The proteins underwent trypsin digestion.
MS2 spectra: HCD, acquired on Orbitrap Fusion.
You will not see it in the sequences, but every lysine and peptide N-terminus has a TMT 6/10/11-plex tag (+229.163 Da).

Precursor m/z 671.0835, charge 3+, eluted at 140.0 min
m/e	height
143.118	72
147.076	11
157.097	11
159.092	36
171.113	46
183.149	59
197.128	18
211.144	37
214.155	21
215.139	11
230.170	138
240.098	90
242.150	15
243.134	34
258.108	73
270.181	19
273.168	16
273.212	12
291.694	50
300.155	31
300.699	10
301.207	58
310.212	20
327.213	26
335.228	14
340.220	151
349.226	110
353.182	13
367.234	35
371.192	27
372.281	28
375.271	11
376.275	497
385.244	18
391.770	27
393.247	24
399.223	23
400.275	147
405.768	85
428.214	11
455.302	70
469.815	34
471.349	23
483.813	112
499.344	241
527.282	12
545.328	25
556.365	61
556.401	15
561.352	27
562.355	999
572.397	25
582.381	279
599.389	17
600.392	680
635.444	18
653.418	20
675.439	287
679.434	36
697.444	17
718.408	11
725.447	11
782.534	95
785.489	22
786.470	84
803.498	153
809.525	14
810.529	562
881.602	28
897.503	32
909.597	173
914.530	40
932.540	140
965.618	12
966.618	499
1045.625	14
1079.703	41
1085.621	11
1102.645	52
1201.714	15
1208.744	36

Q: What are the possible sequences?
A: {"AVVTPIVGIEQLWK": 0.99}

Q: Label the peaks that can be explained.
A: 376.275 = y(1), 562.355 = y(2), 675.439 = y(3), 803.498 = y(4), 932.540 = y(5), 1045.625 = y(6), 1102.645 = y(7), 1201.714 = y(8), 301.207 = b(1), 400.275 = b(2), 499.344 = b(3), 600.392 = b(4), 697.444 = b(5), 810.529 = b(6), 909.597 = b(7), 966.618 = b(8), 1079.703 = b(9), 1208.744 = b(10), 545.328 = y(2)-NH3, 273.168 = y(2)-NH3^2, 785.489 = y(4)-H2O, 786.470 = y(4)-NH3, 914.530 = y(5)-H2O, 1085.621 = y(7)-NH3, 582.381 = b(4)-H2O, 679.434 = b(5)-H2O, 273.212 = a(1), 372.281 = a(2), 471.349 = a(3), 572.397 = a(4), 782.534 = a(6), 881.602 = a(7), 143.118 = int. GI-CO, 157.097 = int. VG, 171.113 = int. GI, 183.149 = int. PI-CO, 211.144 = int. PI, 214.155 = int. QL-CO, 215.139 = int. IE-CO, 240.098 = int. EQ-H2O, 242.150 = int. QL, 243.134 = int. IE, 258.108 = int. EQ, 270.181 = int. IVG, 300.155 = int. GIE, 310.212 = int. PIV, 353.182 = int. IEQ-H2O, 367.234 = int. PIVG, 371.192 = int. IEQ, 399.223 = int. VGIE, 428.214 = int. GIEQ, 159.092 = W immonium, 230.170 = intact tag